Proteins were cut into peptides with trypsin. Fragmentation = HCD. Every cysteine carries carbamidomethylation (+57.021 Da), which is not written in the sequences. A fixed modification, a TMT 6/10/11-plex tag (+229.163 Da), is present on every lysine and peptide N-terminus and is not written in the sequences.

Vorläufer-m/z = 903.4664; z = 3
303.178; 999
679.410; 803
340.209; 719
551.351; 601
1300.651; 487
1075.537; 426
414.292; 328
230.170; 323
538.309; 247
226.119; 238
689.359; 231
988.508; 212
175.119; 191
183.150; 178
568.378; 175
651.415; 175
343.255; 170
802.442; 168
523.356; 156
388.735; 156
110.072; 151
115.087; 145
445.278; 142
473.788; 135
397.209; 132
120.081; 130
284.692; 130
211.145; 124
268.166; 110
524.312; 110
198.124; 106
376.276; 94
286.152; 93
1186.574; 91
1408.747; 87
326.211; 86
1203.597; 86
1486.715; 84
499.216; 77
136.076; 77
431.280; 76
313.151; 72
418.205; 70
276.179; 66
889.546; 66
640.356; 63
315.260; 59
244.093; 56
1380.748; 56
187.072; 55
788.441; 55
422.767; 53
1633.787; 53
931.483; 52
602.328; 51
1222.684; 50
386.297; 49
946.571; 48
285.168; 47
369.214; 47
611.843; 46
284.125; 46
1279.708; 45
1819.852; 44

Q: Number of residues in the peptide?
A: It has 23 residues.

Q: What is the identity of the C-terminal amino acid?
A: Arginine [R].

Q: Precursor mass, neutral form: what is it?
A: Applying (m/z − 1.00728) × 3 yields 2707.377 Da.

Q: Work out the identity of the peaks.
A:
175.119	y1 +R
303.178	y2 +Q
418.205	y3 +D
602.328	y5 +AI
689.359	y6 +S
802.442	y7 +I
931.483	y8 +E
988.508	y9 +G
1075.537	y10 +S
1203.597	y11 +Q
1300.651	y12 +P
1486.715	y14 +GE
1633.787	y15 +F
1819.852	y17 +GE
343.255	b1 +L
414.292	b2 +A
551.351	b3 +H
276.179	b3(2+)
679.410	b4 +Q
340.209	b4(2+)
388.735	b5(2+) +P
889.546	b6 +L
445.278	b6(2+)
946.571	b7 +G
473.788	b7(2+)
538.309	b8(2+) +E
1222.684	b9 +F
611.843	b9(2+)
1279.708	b10 +G
640.356	b10(2+)
1408.747	b11 +E
285.168	y2-H2O
286.152	y2-NH3
1186.574	y11-NH3
315.260	a1
386.297	a2
523.356	a3
651.415	a4
1380.748	a11
183.150	int(PL-CO)
187.072	int(GE)
198.124	int(QP-CO)
211.145	int(PL)
226.119	int(QP)
244.093	int(DQ)
268.166	int(PLG)
284.125	int(GEP)
313.151	int(PQS)
397.209	int(PLGE)
499.216	int(PQSGE)
110.072	imm(H)
120.081	imm(F)
230.170	intact tag

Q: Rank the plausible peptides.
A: LAHQPLGEFGEPQSGEISAIDQR, firm

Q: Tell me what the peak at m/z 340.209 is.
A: m/z 340.209 is labelled b4(2+), which refers to the first 4 residues (LAHQ), charge 2+.

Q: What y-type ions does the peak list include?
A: y1, y2, y3, y5, y6, y7, y8, y9, y10, y11, y12, y14, y15 and y17.